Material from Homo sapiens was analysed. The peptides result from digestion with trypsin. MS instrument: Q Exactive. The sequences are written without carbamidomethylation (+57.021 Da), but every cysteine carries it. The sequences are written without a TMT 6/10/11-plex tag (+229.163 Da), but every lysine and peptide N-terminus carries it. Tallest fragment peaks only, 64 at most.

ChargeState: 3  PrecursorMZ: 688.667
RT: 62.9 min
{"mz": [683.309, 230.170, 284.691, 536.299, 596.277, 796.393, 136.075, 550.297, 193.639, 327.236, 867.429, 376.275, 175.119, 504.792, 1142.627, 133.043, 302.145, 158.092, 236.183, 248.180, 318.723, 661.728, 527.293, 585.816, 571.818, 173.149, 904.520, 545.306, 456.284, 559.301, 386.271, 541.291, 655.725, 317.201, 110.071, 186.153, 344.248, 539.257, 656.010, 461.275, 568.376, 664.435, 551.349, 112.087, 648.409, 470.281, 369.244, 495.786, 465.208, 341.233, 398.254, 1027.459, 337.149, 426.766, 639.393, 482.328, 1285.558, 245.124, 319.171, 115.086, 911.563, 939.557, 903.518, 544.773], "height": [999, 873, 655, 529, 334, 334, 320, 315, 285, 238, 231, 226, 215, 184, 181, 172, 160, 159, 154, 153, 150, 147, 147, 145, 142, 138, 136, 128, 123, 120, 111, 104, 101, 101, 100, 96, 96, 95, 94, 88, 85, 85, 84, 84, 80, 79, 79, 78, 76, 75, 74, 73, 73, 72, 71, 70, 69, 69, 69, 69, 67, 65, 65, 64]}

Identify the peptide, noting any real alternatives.
RIS[Phospho]IGGGSCAISGGYGSR (0.99)

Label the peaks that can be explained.
y7 = 683.309 | intact tag = 230.170 | b3-98^2 = 284.691 | y6 = 596.277 | y8 = 796.393 | imm(Y) = 136.075 | b9-98^2 = 550.297 | b1^2 = 193.639 | y9 = 867.429 | y1 = 175.119 | imm(C(cam)) = 133.043 | y3-17 = 302.145 | y1-17 = 158.092 | b10-98^2 = 585.816 | b1 = 386.271 | y5 = 539.257 | p-98^3 = 656.010 | b3-98 = 568.376 | imm(R-17) = 112.087 | b8-98^2 = 470.281 | y4-17 = 465.208 | b4-98^2 = 341.233 | b6-98^2 = 398.254 | y10 = 1027.459 | b7-98^2 = 426.766 | b2-17 = 482.328 | y14 = 1285.558 | y2-17 = 245.124 | y3 = 319.171 | b8-98 = 939.557

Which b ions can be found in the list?
b1.